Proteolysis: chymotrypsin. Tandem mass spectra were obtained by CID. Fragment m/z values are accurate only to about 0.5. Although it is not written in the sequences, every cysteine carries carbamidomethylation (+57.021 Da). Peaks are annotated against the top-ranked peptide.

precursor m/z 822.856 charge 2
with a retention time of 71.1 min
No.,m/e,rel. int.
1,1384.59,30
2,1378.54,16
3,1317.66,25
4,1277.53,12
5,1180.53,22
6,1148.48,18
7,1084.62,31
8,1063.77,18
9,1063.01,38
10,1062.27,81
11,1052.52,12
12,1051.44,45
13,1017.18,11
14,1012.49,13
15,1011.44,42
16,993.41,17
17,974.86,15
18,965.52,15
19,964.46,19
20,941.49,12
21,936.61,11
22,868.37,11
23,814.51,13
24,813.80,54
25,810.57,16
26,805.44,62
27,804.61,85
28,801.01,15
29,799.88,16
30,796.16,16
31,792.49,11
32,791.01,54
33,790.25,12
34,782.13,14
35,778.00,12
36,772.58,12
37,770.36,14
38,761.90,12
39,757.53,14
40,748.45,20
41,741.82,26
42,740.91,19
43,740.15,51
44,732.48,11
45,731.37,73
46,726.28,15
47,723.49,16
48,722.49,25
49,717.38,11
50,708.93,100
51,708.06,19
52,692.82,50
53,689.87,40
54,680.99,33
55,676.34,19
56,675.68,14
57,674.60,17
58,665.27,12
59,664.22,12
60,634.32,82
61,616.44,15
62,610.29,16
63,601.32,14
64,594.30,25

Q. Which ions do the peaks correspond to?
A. 804.61 (y7) | 634.32 (y5) | 813.80 (prec-18^2+) | 692.82 (y12^2+) | 1051.44 (y9) | 1011.44 (b9) | 689.87 (b12^2+) | 1384.59 (y12) | 594.30 (b5) | 1180.53 (y10) | 964.46 (y8) | 1148.48 (b10) | 993.41 (b9-18) | 1378.54 (b12) | 1012.49 (b9 13C) | 1052.52 (y9 13C) | 1277.53 (b11)

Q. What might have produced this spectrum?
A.
1. FLGM(ox)ESCGIHETTF [99%]

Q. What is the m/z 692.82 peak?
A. You are looking at y12^2+ at m/z 692.82, which corresponds to the last 12 residues (GMESCGIHETTF), charge 2+.

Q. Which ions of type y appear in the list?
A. y5, y7, y8, y9, y10 and y12.